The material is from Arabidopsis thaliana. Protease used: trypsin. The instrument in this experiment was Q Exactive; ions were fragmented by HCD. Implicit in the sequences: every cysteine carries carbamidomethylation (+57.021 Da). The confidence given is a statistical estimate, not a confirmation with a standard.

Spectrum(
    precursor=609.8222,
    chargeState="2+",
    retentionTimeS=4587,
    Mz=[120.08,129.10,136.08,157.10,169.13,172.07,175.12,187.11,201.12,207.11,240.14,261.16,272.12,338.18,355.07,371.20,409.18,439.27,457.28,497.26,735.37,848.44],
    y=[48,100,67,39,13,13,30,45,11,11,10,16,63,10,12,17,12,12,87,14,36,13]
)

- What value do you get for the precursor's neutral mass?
  Mass (neutral) 1217.630 Da, computed as (m/z − 1.00728) × 2.

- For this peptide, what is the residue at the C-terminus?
  K (lysine).

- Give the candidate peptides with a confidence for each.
  GVDVLYDPVGGK
Match confidence: secure, 99%

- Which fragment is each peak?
  y3 +GGK 261.16 | y5 +PV 457.28 | y7 +YD 735.37 | b2 +GV 157.10 | b3 +D 272.12 | b4 +V 371.20 | y2-NH3 187.11 | a2 129.10 | immonium Y 136.08